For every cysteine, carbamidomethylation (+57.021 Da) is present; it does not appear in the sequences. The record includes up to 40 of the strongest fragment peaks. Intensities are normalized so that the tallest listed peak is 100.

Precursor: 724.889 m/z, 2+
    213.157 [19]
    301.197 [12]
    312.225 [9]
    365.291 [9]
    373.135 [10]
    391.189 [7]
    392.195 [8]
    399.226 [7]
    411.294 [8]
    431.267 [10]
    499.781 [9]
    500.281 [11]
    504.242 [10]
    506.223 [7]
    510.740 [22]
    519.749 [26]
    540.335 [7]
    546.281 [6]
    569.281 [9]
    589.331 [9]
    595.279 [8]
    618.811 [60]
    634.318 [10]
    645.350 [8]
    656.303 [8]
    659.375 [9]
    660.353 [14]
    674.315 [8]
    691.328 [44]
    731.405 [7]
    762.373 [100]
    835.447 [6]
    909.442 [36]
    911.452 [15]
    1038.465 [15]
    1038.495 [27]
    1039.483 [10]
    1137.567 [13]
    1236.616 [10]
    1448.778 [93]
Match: LVVVEFAGKDSER (prob. 0.99)
Formula: C64H105N17O21; Share of listed intensity explained: 72%; Precursor neutral mass: 1447.763 Da; Order not fixed by the main ion series: L1-V2, S11-R13
Labelled peaks:
  213.157 b2
  312.225 b3
  391.189 y3
  411.294 b4
  506.223 y4
  510.740 y9-H2O(2+)
  519.749 y9(2+)
  540.335 b5
  569.281 y10(2+)
  618.811 y11(2+)
  634.318 y5
  674.315 y6-NH3
  691.328 y6
  762.373 y7
  909.442 y8
  1038.495 y9
  1137.567 y10
  1236.616 y11
  1448.778 parent

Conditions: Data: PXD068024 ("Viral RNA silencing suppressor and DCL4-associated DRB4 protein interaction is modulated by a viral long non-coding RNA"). Source organism: Nicotiana benthamiana. The sample: material: leaf; treatment: TurboID-EYFP-p14 (bait); extract: streptavidin enrichment of biotinylated proteins; dose: 200 µM biotin; time: 40 h post-infiltration plus 6 h biotin; method: timsTOF Pro 2, DDA. The protein sample was treated with trypsin for digestion.